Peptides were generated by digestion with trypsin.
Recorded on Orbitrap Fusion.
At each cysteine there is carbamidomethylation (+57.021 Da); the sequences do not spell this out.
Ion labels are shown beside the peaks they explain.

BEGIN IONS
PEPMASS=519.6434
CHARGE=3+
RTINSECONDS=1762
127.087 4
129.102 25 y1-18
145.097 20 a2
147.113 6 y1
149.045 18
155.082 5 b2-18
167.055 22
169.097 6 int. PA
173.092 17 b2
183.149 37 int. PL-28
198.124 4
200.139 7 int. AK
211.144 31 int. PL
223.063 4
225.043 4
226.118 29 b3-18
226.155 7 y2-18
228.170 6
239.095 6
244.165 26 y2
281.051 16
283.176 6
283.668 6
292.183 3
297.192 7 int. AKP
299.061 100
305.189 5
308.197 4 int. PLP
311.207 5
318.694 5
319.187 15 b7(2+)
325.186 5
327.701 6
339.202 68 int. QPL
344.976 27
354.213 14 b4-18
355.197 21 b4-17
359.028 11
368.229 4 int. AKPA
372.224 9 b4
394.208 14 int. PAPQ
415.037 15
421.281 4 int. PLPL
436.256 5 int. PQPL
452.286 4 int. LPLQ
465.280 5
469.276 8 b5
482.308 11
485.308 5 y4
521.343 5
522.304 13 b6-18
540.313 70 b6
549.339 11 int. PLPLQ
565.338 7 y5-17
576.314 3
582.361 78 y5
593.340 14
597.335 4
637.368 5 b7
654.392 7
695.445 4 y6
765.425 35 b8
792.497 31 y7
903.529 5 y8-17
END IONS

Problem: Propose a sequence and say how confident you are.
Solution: ATAKPAPQPLPLQPK
Assignment confidence: firm, 99%